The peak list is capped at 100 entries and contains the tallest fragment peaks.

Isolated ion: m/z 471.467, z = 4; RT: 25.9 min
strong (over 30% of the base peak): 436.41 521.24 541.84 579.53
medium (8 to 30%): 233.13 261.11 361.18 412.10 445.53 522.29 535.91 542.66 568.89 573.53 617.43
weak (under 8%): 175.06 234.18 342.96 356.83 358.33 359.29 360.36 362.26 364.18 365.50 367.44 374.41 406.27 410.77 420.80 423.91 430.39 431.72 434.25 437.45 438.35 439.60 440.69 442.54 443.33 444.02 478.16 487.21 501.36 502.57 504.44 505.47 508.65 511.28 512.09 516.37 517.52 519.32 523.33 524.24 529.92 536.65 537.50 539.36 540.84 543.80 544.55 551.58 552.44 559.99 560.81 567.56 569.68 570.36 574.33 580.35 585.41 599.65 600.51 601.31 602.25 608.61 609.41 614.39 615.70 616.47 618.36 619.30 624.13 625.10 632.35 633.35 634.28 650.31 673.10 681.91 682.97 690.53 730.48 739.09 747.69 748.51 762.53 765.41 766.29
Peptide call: FIKDNEDKQDEC(cam)WR (confidence 0.99)
Calculated mass: 1881.8316 Da
Cleavages seen: 8 of 13
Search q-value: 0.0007
Peak labels: {"175.06": "y1", "233.13": "a2", "261.11": "b2", "361.18": "y2", "362.26": "y2 isotope", "412.10": "b10^3+", "521.24": "y3", "522.29": "y3 isotope", "541.84": "y12^3+", "568.89": "y8^2+", "579.53": "y13^3+", "617.43": "b10^2+", "650.31": "y4", "765.41": "y5", "766.29": "y5 isotope"}

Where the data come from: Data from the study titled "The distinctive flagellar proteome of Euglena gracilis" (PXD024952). The origin of the sample is Euglena gracilis. The protein sample was treated with trypsin for digestion. Fragment spectra were generated by CID and measured on LTQ Orbitrap Velos. Expect fragment mass errors of up to 0.5 m/z.